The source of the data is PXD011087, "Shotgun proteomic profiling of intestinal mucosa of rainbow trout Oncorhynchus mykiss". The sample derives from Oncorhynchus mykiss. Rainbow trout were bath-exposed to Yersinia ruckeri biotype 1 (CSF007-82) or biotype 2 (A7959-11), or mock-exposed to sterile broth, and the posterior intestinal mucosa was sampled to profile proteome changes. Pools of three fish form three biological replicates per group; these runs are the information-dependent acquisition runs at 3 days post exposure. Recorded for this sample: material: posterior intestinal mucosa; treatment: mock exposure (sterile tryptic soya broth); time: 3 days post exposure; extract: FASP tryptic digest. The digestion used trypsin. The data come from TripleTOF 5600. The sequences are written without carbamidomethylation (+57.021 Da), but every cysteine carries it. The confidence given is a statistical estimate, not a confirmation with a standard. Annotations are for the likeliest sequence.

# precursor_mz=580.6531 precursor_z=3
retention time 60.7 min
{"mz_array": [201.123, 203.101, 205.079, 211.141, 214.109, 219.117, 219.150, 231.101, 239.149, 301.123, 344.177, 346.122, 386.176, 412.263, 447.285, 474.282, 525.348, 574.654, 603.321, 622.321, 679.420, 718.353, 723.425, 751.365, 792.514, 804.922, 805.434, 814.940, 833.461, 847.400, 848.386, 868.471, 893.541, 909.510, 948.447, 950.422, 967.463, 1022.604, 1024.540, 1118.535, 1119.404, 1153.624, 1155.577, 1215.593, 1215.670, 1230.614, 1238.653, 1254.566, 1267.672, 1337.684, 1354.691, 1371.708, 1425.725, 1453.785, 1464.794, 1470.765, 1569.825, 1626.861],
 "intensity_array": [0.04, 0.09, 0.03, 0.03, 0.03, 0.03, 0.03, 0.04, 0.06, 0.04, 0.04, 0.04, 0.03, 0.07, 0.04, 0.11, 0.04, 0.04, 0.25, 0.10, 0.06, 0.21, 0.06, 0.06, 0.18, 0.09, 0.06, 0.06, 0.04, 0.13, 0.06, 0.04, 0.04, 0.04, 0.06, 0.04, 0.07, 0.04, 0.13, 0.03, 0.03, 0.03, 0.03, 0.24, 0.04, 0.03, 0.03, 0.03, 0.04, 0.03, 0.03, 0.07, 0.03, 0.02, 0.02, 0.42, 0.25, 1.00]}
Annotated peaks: y(2)-NH3 = 344.177, int. TED = 346.122, b(9)++ = 447.285, y(3) = 474.282, b(5) = 525.348, precursor-H2O+++ = 574.654, y(4) = 603.321, b(7) = 679.420, y(5) = 718.353, b(8) = 792.514, y(14)-H2O++ = 804.922, y(14)-NH3++ = 805.434, y(6) = 847.400, b(9) = 893.541, y(7) = 948.447, b(10) = 1022.604, y(9) = 1118.535, y(10) = 1215.593, y(11)-NH3 = 1354.691, y(11) = 1371.708, y(12) = 1470.765, y(13) = 1569.825, y(14) = 1626.861
Proposed peptide: LGVVRPGLTEDELWR, probability 99%
Modified residues: none; Calculated mass: 1738.9366 Da; Intensity explained: 69%; Observed mass: 1738.937 Da